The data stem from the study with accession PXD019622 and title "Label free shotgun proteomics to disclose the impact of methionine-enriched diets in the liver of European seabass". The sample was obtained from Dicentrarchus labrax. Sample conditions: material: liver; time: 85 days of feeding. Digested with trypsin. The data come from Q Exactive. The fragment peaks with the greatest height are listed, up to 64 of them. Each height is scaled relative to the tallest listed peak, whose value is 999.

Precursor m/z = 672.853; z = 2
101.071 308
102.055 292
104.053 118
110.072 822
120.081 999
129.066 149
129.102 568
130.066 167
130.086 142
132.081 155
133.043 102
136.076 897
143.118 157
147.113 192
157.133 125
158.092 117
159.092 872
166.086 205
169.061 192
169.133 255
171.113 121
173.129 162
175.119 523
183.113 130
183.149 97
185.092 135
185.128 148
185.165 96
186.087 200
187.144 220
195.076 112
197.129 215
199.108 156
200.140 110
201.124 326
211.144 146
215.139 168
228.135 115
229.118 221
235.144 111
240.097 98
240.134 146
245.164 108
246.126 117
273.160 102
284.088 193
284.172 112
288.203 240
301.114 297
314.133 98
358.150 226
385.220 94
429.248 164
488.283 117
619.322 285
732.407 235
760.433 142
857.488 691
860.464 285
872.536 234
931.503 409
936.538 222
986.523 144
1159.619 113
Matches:
  GQDLAQIMAEIR	0.99
PTMs: none
Share of listed intensity explained: 26%
Source protein: Keratin 18a, tandem duplicate 1 (LOC127377292, A0A8P4KAR8)
Stretches of unproven order: G1-Q2, A9-E10
Labelled peaks: 175.119 y1; 288.203 y2; 488.283 y4; 619.322 y5; 732.407 y6; 860.464 y7; 931.503 y8; 1159.619 y10; 186.087 b2; 301.114 b3; 169.061 b2-NH3; 284.088 b3-NH3; 158.092 a2; 101.071 imm. Q; 102.055 imm. E; 104.053 imm. M